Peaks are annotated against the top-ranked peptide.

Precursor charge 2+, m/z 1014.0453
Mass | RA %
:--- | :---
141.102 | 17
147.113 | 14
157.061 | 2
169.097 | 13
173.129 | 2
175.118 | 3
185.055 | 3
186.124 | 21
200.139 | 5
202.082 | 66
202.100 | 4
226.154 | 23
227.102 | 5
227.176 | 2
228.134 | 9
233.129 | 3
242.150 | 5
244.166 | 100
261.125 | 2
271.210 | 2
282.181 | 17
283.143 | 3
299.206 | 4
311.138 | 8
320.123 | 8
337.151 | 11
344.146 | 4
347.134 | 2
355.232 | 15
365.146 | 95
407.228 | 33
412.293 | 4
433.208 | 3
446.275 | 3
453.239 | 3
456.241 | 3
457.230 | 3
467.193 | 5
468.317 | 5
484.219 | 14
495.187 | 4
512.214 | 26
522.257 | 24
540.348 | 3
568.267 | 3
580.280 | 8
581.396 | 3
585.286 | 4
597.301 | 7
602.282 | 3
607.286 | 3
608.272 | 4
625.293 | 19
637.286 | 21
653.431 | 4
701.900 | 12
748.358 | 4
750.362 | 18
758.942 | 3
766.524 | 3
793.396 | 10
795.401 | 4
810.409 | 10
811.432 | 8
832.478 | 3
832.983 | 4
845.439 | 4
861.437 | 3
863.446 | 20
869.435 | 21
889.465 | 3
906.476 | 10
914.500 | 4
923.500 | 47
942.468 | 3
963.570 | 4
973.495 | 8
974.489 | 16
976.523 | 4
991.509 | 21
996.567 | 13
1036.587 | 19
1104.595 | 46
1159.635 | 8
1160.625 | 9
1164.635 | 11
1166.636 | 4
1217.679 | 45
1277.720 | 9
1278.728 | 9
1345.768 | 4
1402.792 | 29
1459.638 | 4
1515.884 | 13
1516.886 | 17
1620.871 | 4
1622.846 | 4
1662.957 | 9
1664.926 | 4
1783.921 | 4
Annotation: 147.11 (y1 +K), 244.17 (y2 +P), 407.23 (y3 +Y), 522.26 (y4 +D), 637.29 (y5 +D), 750.36 (y6 +L), 863.45 (y7 +L), 991.51 (y8 +Q), 1104.60 (y9 +I), 1217.68 (y10 +I), 1402.79 (y11 +K(cam)), 701.90 (y11 2+), 1515.88 (y12 +L), 1662.96 (y13 +F), 202.08 (b2 +SN), 365.15 (b3 +Y), 512.21 (b4 +F), 625.29 (b5 +L), 810.41 (b6 +K(cam)), 923.50 (b7 +I), 1036.59 (b8 +I), 1164.64 (b9 +Q), 1277.72 (b10 +L), 1620.87 (b13 +LDD), 1783.92 (b14 +Y), 226.15 (y2-H2O), 845.44 (y7-H2O), 973.50 (y8-H2O), 974.49 (y8-NH3), 185.06 (b2-NH3), 347.13 (b3-H2O), 495.19 (b4-NH3), 607.29 (b5-H2O), 608.27 (b5-NH3), 793.40 (b6-NH3), 906.48 (b7-NH3), 337.15 (a3), 484.22 (a4), 597.30 (a5), 227.18 (internal-II), 233.13 (internal-YP-CO), 242.15 (internal-IQ), 261.13 (internal-YP), 283.14 (internal-YF-CO), 299.21 (internal-LK(cam)), 311.14 (internal-YF), 344.15 (internal-LDD), 355.23 (internal-IIQ), 412.29 (internal-LK(cam)I), 446.28 (internal-FLK(cam)), 457.23 (internal-LLDD), 468.32 (internal-IIQL), 540.35 (internal-K(cam)IIQ), 1278.73 (b10 iso1), 1516.89 (y12 iso1)
Peptide matches:
- SNYFLK(cam)IIQLLDDYPK (high)
Formula: C96H147N21O27; Calculated monoisotopic mass: 2026.0775 Da; Matched intensity: 77%; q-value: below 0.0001; Precursor neutral mass: 2026.076 Da

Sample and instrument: The analysed material came from Homo sapiens. Recorded for this sample: strain: HEK293T; material: cells; treatment: paclitaxel (mitotic arrest); time: mitosis; medium: DMEM with 10% fetal bovine serum; extract: anti-FLAG immunoprecipitation, in-gel digest. Digestion was done with trypsin. Recorded with HCD fragmentation (instrument: Q Exactive HF).